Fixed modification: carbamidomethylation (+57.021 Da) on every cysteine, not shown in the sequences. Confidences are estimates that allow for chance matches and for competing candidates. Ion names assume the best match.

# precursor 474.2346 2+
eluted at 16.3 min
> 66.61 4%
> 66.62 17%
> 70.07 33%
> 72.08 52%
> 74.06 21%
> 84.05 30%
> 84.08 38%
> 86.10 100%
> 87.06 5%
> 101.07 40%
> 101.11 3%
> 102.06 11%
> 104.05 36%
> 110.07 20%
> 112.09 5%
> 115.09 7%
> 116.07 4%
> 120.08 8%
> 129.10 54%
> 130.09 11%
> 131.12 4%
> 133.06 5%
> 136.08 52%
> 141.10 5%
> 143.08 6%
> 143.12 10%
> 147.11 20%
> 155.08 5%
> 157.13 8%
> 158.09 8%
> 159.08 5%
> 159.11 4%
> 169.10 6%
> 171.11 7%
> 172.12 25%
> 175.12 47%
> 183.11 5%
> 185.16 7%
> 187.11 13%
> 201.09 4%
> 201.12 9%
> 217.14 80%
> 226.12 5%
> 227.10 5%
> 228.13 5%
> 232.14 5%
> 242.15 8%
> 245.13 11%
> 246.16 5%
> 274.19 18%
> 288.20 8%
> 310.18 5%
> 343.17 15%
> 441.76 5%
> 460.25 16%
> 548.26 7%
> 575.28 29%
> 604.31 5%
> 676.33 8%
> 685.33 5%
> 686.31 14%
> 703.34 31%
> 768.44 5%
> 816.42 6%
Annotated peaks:
imm V 72.08
imm E-H2O 84.05
imm L/I 86.10
imm Q 101.07
imm E 102.06
imm M 104.05
imm R-NH3 112.09
y1-NH3 158.09
y1 175.12
a2 217.14
int LQ 242.15
b2 245.13
y2 274.19
y6-H2O^2 343.17
y4 460.25
y5 575.28
y6-H2O 685.33
y6-NH3 686.31
y6 703.34
y7 816.42
Call: MLQDGEVR, probability 99%
PTMs: none
Chemical formula: C38H66N12O14S
Theoretical neutral mass: 946.4542 Da
Intensity explained: 53%
Organism: Myxococcus xanthus
Order not shown by the fragments: G5-E6

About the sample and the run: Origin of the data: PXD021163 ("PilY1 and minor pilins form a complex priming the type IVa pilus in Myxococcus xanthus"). Sampled organism(s): Myxococcus xanthus DK 1622. Sample details: strain: DK1622 derivative. Digestion of the proteins employed trypsin. MS instrument: Q Exactive.